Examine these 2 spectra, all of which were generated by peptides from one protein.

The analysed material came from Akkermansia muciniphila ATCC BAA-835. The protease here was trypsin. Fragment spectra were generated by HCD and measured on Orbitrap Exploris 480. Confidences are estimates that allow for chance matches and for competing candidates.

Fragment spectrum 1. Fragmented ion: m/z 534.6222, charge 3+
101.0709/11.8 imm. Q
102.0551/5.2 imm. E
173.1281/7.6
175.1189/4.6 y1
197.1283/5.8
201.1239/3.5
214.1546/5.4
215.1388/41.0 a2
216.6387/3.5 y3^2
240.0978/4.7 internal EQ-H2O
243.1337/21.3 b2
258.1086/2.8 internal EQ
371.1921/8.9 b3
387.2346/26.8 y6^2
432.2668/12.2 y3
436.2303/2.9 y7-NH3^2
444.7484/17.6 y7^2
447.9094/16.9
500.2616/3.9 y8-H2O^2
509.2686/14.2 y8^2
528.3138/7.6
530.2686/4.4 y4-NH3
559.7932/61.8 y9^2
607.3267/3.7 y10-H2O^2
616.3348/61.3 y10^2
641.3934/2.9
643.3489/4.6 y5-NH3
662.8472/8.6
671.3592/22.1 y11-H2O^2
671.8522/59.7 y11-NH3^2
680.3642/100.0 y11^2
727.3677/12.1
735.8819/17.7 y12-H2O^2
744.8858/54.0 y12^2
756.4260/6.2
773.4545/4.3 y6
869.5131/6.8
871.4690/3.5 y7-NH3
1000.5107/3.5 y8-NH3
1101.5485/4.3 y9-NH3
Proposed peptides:
- LEQLTEDLLDRTR, confident
Another precursor seems to contribute: SILDIPANVK, charge 2, m/z 535.32; its peaks: b2 201.1239, y5 528.3138, y6 641.3934, y7 756.4260, y8 869.5131

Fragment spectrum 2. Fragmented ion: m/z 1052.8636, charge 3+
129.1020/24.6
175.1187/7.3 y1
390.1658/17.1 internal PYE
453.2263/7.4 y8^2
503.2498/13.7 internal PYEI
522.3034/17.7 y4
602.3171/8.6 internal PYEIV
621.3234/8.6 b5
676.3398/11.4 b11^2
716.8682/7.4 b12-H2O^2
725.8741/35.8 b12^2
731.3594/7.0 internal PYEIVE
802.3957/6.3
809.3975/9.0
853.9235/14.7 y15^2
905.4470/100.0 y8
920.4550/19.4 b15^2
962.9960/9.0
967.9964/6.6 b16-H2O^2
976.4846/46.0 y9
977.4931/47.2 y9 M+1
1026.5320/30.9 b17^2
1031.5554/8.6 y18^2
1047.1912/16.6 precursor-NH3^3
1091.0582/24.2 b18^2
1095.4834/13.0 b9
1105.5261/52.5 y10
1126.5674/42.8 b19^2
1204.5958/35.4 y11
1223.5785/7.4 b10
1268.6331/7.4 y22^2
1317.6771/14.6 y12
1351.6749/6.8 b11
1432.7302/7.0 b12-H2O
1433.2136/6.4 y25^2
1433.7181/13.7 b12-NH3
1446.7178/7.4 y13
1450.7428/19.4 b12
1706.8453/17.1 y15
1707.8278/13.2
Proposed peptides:
- KYSELTEEDKKVPYEIVEAPNGDAYIR, confident

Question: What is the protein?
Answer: Chaperone protein DnaK (dnaK, B2UKV6).

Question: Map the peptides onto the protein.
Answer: KYSELTEEDKKVPYEIVEAPNGDAYIR (76-102), LEQLTEDLLDRTR (302-314).

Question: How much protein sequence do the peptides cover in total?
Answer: In residues: 40 of 642, or 6%.